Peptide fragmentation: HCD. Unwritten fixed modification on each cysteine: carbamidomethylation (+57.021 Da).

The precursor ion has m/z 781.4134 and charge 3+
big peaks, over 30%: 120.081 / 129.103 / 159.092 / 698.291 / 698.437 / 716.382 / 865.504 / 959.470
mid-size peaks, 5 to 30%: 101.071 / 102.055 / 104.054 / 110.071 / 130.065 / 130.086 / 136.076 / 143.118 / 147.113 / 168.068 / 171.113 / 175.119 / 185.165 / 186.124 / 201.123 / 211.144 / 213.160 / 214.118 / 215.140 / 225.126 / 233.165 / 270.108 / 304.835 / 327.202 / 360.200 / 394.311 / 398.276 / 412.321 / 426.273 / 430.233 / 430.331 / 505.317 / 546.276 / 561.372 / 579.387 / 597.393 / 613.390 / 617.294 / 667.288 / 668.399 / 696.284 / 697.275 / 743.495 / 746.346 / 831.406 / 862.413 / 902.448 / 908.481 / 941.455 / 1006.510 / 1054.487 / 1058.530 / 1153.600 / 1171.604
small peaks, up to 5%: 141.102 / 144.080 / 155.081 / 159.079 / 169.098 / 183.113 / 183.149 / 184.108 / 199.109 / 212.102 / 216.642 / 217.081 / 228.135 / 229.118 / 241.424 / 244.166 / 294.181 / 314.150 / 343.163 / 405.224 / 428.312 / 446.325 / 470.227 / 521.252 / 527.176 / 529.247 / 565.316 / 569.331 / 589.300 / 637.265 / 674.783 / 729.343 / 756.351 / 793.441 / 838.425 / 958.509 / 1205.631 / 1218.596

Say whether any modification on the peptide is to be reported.
Yes. The peptide carries the following: deamidation on N16.

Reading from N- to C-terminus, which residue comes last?
Arginine [R].

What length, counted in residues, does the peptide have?
Its length is 22 residues.

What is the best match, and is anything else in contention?
LVNVLEPGDSFLVGAN[Deamidated]GIWGQR (99%)

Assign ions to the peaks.
y1 175.119, y3 360.200, y4 546.276, y6 716.382, y7 831.406, y8 902.448, y9 959.470, y10 1058.530, b2 213.160, b3 327.202, b4 426.273, b6 668.399, b11 1171.604, y4-NH3 529.247, y10-NH3++ 521.252, b10-H2O 1006.510, b11-H2O 1153.600, a2 185.165, a4 398.276, int VGA 228.135, int PGD 270.108, int VGAN[Deamidated] 343.163, int PGDSFL 617.294, immonium Q 101.071, immonium E 102.055, immonium F 120.081, immonium W 159.092

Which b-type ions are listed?
b2, b3, b4, b6 and b11.

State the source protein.
Alanine--glyoxylate aminotransferase (AGXT, P21549), residues 90 to 111.

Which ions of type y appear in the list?
y1, y3, y4, y6, y7, y8, y9 and y10.